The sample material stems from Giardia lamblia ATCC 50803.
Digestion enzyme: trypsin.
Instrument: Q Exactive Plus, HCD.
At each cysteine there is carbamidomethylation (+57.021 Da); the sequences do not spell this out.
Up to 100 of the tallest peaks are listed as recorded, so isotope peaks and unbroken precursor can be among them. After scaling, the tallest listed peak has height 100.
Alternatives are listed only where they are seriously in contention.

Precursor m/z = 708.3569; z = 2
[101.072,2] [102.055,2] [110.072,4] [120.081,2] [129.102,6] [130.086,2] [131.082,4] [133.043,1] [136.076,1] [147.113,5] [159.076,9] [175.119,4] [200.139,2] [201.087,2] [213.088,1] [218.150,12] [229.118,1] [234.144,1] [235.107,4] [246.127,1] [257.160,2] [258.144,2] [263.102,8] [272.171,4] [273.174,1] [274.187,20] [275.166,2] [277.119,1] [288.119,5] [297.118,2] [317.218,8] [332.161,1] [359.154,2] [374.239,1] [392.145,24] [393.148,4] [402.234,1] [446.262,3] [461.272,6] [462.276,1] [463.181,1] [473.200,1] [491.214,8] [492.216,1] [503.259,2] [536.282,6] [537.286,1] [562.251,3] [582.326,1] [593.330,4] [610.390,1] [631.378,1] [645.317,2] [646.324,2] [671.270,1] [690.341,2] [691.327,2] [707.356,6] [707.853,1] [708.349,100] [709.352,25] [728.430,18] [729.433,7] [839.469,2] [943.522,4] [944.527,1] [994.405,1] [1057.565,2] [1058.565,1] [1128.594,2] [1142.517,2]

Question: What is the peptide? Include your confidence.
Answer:
1. SAEANSQPGISVQK 0.99

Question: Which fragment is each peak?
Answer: 101.072 (imm(Q)), 102.055 (imm(E)), 129.102 (y1-H2O), 130.086 (y1-NH3), 131.082 (a2), 147.113 (y1), 159.076 (b2), 257.160 (y2-H2O), 258.144 (y2-NH3), 288.119 (b3), 359.154 (b4), 374.239 (y3), 461.272 (y4), 462.276 (y4 13C), 473.200 (b5), 582.326 (int. PGISVQ), 631.378 (y6), 671.270 (b7-NH3), 728.430 (y7), 729.433 (y7 13C), 839.469 (y8-NH3), 943.522 (y9), 944.527 (y9 13C), 1057.565 (y10), 1058.565 (y10 13C), 1128.594 (y11)

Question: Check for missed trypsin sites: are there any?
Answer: It has none.

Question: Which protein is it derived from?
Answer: High cysteine membrane protein (GL50803_0029147, A8B2G6, Giardia intestinalis), residues 81 to 94.

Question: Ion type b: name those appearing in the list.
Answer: b2, b3, b4 and b5.

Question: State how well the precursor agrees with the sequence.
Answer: Expected m/z 708.3599; deviation -4.2 ppm.